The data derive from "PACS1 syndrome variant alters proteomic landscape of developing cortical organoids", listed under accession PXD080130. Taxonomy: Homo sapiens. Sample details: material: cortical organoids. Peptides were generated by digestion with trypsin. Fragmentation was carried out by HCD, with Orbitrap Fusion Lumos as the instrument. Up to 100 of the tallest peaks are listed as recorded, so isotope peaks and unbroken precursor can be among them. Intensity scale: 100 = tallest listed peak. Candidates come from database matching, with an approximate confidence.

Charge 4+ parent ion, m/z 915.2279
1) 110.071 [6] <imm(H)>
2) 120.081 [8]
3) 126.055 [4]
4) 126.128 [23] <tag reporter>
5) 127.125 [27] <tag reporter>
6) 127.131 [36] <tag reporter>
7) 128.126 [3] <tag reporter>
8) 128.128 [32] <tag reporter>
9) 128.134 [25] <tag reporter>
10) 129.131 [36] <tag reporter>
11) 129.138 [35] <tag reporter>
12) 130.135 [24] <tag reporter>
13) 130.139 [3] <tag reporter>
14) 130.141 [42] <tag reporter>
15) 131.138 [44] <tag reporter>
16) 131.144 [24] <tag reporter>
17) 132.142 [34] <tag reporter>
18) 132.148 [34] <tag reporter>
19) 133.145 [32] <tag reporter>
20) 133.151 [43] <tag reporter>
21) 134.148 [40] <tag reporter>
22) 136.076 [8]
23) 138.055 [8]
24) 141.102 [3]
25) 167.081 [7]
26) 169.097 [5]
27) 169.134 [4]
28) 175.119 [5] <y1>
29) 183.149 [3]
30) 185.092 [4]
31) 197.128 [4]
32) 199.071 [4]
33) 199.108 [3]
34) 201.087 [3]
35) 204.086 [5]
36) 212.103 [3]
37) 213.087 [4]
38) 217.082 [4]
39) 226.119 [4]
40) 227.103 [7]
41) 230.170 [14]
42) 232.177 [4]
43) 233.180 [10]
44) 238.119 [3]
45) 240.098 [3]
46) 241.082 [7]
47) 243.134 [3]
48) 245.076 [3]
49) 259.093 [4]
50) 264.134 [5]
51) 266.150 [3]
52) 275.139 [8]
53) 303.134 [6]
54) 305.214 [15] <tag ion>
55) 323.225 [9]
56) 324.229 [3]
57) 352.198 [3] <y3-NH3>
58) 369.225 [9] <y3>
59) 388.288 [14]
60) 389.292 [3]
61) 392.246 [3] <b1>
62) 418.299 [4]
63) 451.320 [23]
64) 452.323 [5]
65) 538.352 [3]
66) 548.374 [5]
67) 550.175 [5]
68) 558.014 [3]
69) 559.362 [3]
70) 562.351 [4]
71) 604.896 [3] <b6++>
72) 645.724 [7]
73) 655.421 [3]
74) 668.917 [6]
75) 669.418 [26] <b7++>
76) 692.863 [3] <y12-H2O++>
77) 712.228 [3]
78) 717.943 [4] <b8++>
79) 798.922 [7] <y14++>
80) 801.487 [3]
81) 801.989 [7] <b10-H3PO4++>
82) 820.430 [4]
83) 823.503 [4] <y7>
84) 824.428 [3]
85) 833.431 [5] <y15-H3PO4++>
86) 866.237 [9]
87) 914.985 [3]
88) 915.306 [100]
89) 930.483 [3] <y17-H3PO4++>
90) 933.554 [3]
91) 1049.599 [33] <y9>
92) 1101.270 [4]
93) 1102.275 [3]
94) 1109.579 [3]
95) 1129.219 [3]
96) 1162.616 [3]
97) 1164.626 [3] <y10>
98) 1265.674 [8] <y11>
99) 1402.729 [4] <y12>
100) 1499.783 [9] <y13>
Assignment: [TMTpro]-SLTGK[TMTpro]LEPVS[Phospho]PPS[Phospho]PPHTDPELELVPPR
Est. probability: 99%
Molecular formula: C146[13C]14H261N35[15N]4O53P2
Calculated mass: 3656.8753 Da
Precursor mass error: +2.0 ppm
Explained intensity: 63%
Bonds covered: 13 of 26
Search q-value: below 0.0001
Observed mass: 3656.882 Da
Residues whose order the peaks leave open: L2-L6, V9-S13, P19-E20, L21-V24